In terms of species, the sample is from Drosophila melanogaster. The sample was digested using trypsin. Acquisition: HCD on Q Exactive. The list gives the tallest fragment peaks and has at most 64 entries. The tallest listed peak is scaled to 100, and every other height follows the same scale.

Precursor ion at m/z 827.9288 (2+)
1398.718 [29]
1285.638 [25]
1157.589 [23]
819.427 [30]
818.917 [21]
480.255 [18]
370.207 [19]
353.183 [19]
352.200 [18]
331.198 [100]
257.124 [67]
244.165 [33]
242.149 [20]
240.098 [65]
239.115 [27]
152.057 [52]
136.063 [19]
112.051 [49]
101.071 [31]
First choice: QQIQQNQTQQVSPK (highly likely)
Elemental formula: C68H115N23O25
Mass error: -0.2 ppm
Intensity explained: 77%
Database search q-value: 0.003
Taxon: Drosophila melanogaster
Observed mass: 1653.843 Da
Marked peaks: 101.071: a1 | 239.115: b2-H2O | 240.098: b2-NH3 | 242.149: QI internal | 244.165: y2 | 257.124: b2 | 331.198: y3 | 352.200: b3-H2O | 353.183: b3-NH3 | 370.207: b3 | 480.255: b4-H2O | 818.917: precursor-H2O++ | 1157.589: y10 | 1285.638: y11 | 1398.718: y12